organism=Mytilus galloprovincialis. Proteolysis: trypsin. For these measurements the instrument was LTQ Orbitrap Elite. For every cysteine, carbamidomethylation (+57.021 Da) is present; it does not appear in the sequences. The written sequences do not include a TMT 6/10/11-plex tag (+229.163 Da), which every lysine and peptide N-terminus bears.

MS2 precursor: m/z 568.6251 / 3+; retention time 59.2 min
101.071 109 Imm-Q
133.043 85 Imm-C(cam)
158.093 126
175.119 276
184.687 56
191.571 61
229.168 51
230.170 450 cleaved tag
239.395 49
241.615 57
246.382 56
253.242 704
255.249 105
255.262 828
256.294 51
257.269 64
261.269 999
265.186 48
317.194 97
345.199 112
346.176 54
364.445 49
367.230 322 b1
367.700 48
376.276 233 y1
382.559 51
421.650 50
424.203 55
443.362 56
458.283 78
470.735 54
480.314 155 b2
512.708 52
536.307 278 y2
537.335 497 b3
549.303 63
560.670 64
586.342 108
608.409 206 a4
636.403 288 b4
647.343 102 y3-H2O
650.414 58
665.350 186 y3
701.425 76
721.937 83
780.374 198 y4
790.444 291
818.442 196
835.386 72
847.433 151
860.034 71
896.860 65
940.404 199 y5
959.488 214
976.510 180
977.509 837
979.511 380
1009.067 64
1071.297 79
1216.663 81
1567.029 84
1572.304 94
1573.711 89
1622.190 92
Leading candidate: HLGVQCDECK
How sure: 99%
Alternative assignments: none in contention
Calculated monoisotopic mass: 1702.8537 Da
Cleavages seen: 9 of 9
From protein: RING-type E3 ubiquitin transferase (MGAL_10B066650, A0A8B6ES16)
Residues: 71-80
Taxon: Mytilus galloprovincialis
Observed mass: 1702.853 Da
Order not fixed by the main ion series: none